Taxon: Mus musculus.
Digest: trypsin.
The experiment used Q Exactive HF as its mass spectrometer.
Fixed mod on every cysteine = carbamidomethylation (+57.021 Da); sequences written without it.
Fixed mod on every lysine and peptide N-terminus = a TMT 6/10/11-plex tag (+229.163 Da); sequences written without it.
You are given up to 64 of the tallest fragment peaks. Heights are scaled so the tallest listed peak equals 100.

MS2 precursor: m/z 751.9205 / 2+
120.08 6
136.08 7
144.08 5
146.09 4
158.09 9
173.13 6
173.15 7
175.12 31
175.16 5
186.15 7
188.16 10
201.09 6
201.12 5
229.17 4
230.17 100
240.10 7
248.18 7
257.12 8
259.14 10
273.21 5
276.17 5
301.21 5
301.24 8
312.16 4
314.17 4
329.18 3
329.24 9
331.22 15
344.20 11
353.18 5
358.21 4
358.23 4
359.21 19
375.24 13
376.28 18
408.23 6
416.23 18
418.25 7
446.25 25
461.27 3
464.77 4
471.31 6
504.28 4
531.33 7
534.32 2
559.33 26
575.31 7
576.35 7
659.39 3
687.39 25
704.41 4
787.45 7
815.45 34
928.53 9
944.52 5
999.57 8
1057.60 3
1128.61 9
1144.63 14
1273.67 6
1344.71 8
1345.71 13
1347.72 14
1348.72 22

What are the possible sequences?
ESLQQLAEVTR
Confidence: near certain

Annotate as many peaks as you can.
158.09: y1-NH3; 173.13: SL-CO internal; 175.12: y1; 201.09: AE internal; 201.12: SL internal; 230.17: tag ion; 257.12: QQ internal; 259.14: y2-NH3; 276.17: y2; 314.17: LAE internal; 329.18: SLQ internal; 331.22: a1; 358.21: y3-NH3; 359.21: b1; 375.24: y3; 418.25: a2; 446.25: b2; 504.28: y4; 531.33: a3; 559.33: b3; 575.31: y5; 659.39: a4; 687.39: b4; 787.45: a5; 815.45: b5; 928.53: b6; 944.52: y8; 999.57: b7; 1057.60: y9; 1128.61: b8; 1144.63: y10

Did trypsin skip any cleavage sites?
There are none.

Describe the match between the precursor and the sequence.
Compared with the calculated m/z (751.9224), the error amounts to -2.6 ppm.